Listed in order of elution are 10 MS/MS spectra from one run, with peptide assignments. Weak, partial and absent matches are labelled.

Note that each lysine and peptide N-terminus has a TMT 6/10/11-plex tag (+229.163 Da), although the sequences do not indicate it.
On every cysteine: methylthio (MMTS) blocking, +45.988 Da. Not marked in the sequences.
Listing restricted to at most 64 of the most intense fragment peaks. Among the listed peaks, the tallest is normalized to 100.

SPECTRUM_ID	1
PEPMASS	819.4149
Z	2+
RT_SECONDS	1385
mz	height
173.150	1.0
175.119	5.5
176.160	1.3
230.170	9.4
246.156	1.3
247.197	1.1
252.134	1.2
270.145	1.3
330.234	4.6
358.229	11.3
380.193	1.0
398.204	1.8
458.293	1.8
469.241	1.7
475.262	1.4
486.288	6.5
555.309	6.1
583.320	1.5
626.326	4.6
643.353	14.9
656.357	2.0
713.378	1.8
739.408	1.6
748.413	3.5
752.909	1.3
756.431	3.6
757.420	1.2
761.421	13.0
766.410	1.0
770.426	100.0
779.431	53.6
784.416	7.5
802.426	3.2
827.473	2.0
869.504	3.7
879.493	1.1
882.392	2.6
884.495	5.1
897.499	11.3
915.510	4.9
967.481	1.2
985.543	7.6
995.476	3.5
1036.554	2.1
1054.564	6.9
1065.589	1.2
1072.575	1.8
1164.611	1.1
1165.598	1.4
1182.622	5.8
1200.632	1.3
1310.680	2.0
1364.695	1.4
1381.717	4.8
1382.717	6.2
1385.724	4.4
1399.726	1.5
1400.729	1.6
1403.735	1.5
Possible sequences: {"QQS(ph)TGAIPATQAR": "99%"}
Species: Mus musculus
Fragment matches: 175.119 = y1, 230.170 = cleaved tag, 246.156 = y2, 252.134 = int PAT-18, 270.145 = int PAT, 330.234 = a1, 358.229 = b1, 398.204 = int PATQ, 458.293 = a2, 469.241 = int PATQA, 475.262 = y4, 486.288 = b2, 555.309 = b3-98, 626.326 = y6-17, 643.353 = y6, 656.357 = b4-98, 713.378 = b5-98, 739.408 = y7-17, 756.431 = y7, 770.426 = precursor-98(2+), 784.416 = b6-98, 827.473 = y8, 882.392 = b6, 884.495 = y9, 897.499 = b7-98, 967.481 = a7, 985.543 = y10, 995.476 = b7, 1054.564 = y11-98, 1065.589 = b9-98, 1182.622 = y12-98

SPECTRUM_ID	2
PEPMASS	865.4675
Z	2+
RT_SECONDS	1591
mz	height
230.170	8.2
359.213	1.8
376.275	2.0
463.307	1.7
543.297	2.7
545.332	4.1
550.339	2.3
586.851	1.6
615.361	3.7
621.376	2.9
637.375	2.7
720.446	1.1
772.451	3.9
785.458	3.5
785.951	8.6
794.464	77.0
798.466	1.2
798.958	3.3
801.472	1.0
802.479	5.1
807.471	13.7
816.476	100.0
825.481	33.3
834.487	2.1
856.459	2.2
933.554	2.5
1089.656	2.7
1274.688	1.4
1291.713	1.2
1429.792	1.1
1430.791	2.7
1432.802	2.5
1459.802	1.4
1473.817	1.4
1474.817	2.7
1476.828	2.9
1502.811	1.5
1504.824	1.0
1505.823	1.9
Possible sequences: {"ETT(ph)RVNVASSK": "85%", "ET(ph)TRVNVASSK": "15%"}
Positional isomers that this scan does not fully resolve.
Species: Mus musculus
Fragment matches (best match): 230.170 = cleaved tag, 359.213 = b1, 376.275 = y1, 463.307 = y2, 543.297 = b3-98, 545.332 = y8(2+), 550.339 = y3, 586.851 = y9-98(2+), 621.376 = y4, 637.375 = y10-98(2+), 720.446 = y5, 798.466 = b5-98, 816.476 = precursor-98(2+), 834.487 = y6, 856.459 = precursor-18(2+), 933.554 = y7, 1089.656 = y8

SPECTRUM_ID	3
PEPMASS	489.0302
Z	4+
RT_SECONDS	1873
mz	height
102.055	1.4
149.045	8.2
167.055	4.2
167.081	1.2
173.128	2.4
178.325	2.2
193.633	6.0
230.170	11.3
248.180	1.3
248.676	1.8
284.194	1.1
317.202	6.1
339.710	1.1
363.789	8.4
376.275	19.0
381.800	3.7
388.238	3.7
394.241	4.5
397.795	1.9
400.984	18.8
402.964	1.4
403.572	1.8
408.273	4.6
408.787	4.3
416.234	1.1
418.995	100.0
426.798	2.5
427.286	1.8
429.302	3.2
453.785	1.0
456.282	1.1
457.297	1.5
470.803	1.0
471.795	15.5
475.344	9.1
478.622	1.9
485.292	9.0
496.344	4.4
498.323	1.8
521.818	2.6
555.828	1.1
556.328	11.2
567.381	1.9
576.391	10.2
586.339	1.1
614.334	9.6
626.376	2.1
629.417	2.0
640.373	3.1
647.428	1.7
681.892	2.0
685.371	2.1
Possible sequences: {"SPAEAKS(ph)PATVK": "99%"}
Species: Mus musculus
Fragment matches: 102.055 = Imm-E, 230.170 = cleaved tag, 317.202 = b1, 376.275 = y1, 457.297 = a3, 475.344 = y2, 485.292 = b3, 521.818 = b6(2+), 556.328 = b7-98(2+), 576.391 = y3, 586.339 = a4, 614.334 = b4, 629.417 = y4-18, 640.373 = b9-98(2+), 647.428 = y4, 685.371 = b5

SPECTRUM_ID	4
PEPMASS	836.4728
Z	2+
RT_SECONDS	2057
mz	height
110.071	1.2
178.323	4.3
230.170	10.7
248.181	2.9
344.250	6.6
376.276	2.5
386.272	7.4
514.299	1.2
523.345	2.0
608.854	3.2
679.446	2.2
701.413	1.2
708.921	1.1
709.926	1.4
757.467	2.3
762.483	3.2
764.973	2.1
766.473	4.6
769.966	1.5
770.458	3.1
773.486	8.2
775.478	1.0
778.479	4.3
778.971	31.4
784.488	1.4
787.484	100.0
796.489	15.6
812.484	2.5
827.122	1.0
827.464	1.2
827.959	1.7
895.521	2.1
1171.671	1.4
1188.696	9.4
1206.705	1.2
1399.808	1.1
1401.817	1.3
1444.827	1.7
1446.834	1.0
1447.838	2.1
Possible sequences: {"RPISET(ph)RFK": "98%"}
Species: Mus musculus
Fragment matches: 230.170 = cleaved tag, 376.276 = y1, 386.272 = b1, 523.345 = y2, 679.446 = y3, 762.483 = y4-98, 784.488 = a5, 787.484 = precursor-98(2+), 812.484 = b5, 827.464 = precursor-18(2+), 827.959 = precursor-17(2+), 895.521 = b6-98, 1188.696 = y8-98

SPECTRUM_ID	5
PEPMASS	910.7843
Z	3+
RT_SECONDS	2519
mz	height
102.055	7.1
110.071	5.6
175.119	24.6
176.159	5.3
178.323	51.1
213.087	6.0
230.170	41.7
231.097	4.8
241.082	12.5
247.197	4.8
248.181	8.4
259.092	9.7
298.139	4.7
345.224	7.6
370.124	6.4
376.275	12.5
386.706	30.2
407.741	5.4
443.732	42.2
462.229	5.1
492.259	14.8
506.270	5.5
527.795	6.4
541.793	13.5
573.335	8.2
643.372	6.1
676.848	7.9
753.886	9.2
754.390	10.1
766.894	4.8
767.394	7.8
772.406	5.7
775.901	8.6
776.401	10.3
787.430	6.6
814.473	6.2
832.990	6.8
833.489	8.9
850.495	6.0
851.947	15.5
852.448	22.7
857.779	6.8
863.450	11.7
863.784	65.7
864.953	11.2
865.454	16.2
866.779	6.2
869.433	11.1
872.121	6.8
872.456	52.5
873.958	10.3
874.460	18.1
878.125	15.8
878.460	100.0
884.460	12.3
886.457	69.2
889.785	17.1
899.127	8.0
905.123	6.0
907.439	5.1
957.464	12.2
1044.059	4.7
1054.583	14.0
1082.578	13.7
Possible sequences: {"RAGEQDPVPTPAELTS(ph)PGRASER": "80%", "RAGEQDPVPTPAELT(ph)SPGRASER": "5%"}
Positional isomers that this scan does not fully resolve.
Species: Mus musculus
Fragment matches (best match): 102.055 = Imm-E, 175.119 = y1, 230.170 = cleaved tag, 298.139 = int PAE, 386.706 = y7(2+), 443.732 = b6(2+), 462.229 = y4, 492.259 = b7(2+), 541.793 = b8(2+), 643.372 = b4, 676.848 = y13-98(2+), 772.406 = y7, 775.901 = y15-98(2+), 776.401 = y15-98(2+) M+1, 869.433 = b6-17, 873.958 = y17-98(2+), 874.460 = y17-98(2+) M+1, 878.125 = precursor-98(3+), 886.457 = b6, 1054.583 = a8, 1082.578 = b8

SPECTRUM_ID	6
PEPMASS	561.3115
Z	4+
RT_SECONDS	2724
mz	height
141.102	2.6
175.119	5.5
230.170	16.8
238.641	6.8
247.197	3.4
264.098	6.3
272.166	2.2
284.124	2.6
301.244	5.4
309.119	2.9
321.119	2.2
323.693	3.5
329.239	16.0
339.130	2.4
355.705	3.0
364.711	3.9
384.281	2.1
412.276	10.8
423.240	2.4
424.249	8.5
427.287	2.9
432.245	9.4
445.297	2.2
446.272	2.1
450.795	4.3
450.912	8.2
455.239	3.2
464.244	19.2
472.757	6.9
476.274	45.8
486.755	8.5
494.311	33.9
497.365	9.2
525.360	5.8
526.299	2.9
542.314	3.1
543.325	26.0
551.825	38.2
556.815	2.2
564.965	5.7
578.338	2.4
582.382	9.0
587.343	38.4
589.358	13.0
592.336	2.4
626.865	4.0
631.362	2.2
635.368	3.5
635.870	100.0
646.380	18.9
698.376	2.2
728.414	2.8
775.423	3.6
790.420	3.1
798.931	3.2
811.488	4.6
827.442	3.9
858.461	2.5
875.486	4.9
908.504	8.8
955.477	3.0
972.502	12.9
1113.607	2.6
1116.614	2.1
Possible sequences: {"VPYGWQGLSHEVIASTLR": "90%"}
Species: Mus musculus
Fragment matches: 175.119 = y1, 230.170 = cleaved tag, 238.641 = y4(2+), 301.244 = a1, 329.239 = b1, 476.274 = y4, 556.815 = y10(2+), 589.358 = b3, 646.380 = b4, 790.420 = y14-17(2+), 798.931 = y14(2+), 827.442 = y15(2+), 1113.607 = b8-17

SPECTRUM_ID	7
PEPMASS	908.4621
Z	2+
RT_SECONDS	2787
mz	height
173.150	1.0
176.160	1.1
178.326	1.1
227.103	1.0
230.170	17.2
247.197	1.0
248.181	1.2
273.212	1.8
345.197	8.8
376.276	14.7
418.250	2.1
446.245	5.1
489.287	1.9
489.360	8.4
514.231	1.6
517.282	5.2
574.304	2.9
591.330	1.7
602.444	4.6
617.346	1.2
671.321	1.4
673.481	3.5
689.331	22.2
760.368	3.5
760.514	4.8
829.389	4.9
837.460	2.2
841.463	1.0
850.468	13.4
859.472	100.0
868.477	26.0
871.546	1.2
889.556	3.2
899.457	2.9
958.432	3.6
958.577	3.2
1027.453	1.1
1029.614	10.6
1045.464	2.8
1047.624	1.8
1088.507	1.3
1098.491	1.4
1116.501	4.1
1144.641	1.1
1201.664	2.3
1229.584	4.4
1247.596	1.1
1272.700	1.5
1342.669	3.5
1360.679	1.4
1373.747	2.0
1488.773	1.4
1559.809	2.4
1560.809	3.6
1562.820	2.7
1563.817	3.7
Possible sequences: {"DTAGDAS(ph)ESALLK": "99%"}
Species: Mus musculus
Fragment matches: 230.170 = cleaved tag, 345.197 = b1, 376.276 = y1, 418.250 = a2, 446.245 = b2, 489.287 = a3, 489.360 = y2, 517.282 = b3, 574.304 = b4, 602.444 = y3, 671.321 = b5-18, 673.481 = y4, 689.331 = b5, 760.368 = b6, 760.514 = y5, 829.389 = b7-98, 859.472 = precursor-98(2+), 871.546 = y6-18, 889.556 = y6, 899.457 = precursor-18(2+), 958.432 = b8-98, 958.577 = y7-98, 1029.614 = y8-98, 1045.464 = b9-98, 1116.501 = b10-98, 1144.641 = y9-98, 1201.664 = y10-98, 1229.584 = b11-98, 1272.700 = y11-98, 1342.669 = b12-98, 1373.747 = y12-98

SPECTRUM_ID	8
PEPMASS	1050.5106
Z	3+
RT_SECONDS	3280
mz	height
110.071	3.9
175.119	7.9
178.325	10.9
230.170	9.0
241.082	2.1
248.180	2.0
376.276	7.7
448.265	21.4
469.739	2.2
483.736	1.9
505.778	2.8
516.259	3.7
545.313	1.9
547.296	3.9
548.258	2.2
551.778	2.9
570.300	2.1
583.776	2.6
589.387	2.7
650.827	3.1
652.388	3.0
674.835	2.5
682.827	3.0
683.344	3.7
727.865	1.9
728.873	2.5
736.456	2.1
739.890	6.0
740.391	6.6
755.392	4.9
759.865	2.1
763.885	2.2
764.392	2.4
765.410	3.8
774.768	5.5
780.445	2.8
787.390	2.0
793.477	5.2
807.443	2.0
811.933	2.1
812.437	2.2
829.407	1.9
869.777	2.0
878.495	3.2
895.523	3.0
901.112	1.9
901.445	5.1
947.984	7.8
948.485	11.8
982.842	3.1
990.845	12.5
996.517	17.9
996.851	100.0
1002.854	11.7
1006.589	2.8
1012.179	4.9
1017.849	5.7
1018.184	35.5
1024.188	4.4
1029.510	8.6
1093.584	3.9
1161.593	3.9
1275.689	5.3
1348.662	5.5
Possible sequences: {"M(ox)S(ph)REPTLDSISELPEEDSRVQHLR": "45%", "M(ox)SREPT(ph)LDSISELPEEDSRVQHLR": "35%"}
Positional isomers that this scan does not fully resolve.
Species: Mus musculus
Fragment matches (best match): 110.071 = Imm-H, 175.119 = y1, 230.170 = cleaved tag, 448.265 = y7(2+), 505.778 = y8(2+), 570.300 = y9(2+), 652.388 = y5, 674.835 = y11-17(2+), 683.344 = y11(2+), 739.890 = y12(2+), 740.391 = y12(2+) M+1, 787.390 = b12-98(2+), 878.495 = y7-17, 895.523 = y7, 947.984 = y16(2+), 948.485 = y16(2+) M+1, 1017.849 = precursor-98(3+), 1348.662 = y11-17

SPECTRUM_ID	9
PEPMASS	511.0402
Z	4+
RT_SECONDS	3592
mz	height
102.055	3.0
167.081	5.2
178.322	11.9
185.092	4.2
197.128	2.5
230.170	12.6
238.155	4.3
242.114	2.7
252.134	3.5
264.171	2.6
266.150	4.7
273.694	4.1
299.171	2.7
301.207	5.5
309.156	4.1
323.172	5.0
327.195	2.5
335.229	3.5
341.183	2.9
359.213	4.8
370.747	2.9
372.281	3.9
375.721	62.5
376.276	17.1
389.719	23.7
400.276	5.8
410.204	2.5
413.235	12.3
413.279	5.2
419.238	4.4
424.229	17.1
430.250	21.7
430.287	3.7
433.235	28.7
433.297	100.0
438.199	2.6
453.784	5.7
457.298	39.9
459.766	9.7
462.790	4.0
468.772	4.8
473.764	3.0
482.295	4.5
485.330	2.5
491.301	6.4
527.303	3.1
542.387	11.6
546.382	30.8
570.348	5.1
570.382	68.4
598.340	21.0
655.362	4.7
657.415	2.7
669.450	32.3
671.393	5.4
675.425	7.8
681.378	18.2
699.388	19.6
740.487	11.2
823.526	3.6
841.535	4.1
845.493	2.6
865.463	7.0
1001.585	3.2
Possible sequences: {"AVGIVATT(ph)GVSTEIGK": "65%", "AVGIVATTGVS(ph)TEIGK": "15%", "AVGIVAT(ph)TGVSTEIGK": "10%"}
Positional isomers that this scan does not fully resolve.
Species: Mus musculus
Fragment matches (best match): 102.055 = Imm-E, 230.170 = cleaved tag, 273.694 = y3(2+), 301.207 = b1, 372.281 = a2, 376.276 = y1, 400.276 = b2, 433.297 = y2, 457.298 = b3, 542.387 = a4, 546.382 = y3, 570.382 = b4, 657.415 = y4-18, 669.450 = b5, 675.425 = y4, 740.487 = b6, 823.526 = b7-18, 841.535 = b7, 845.493 = y6-18, 1001.585 = y8-18

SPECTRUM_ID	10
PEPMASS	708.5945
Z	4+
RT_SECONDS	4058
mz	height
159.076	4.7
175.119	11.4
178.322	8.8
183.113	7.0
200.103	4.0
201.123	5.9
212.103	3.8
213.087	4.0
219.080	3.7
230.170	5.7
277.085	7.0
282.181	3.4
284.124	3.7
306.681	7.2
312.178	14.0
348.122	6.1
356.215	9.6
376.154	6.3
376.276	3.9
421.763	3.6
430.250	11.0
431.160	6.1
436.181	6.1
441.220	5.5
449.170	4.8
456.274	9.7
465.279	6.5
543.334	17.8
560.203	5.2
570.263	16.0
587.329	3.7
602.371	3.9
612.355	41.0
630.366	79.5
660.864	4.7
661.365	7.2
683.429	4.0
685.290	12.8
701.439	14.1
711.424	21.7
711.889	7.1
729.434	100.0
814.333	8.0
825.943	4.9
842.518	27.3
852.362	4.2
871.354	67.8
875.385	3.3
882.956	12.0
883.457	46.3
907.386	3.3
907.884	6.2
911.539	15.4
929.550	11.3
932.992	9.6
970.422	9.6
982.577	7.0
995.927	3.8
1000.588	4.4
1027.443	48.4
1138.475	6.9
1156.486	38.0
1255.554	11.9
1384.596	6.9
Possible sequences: {"AELSVLSAQTAM(ox)EVEGVGEDEEHR": "99%"}
Species: Mus musculus
Fragment matches: 159.076 = int SA, 175.119 = y1, 183.113 = int LS-18, 200.103 = int AQ, 201.123 = int LS, 219.080 = int AM(ox), 230.170 = cleaved tag, 277.085 = int M(ox)E, 312.178 = y2, 348.122 = int AM(ox)E, 376.154 = int M(ox)EV, 430.250 = b2, 436.181 = y7(2+), 441.220 = y3, 449.170 = int TAM(ox)E, 543.334 = b3, 570.263 = y4, 602.371 = a4, 612.355 = b4-18, 630.366 = b4, 685.290 = y5, 701.439 = a5, 711.424 = b5-18, 729.434 = b5, 814.333 = y6, 842.518 = b6, 852.362 = y15(2+), 871.354 = y7, 907.386 = y16-18(2+), 907.884 = y16-17(2+), 911.539 = b7-18, 929.550 = b7, 970.422 = y8, 982.577 = b8-18, 1000.588 = b8, 1027.443 = y9, 1138.475 = y10-18, 1156.486 = y10, 1255.554 = y11, 1384.596 = y12

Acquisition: The sample analysed here came from Mus musculus. Conditions of this sample: strain: C57BL/6J; material: quadriceps muscle; extract: TiO2 phosphopeptide enrichment (acetyl-lysine flow-through); sex: male; mixed groups: young, aged, aged + Corylin, pooled reference. Peptides were generated by digestion with trypsin. Run on Orbitrap Fusion Lumos.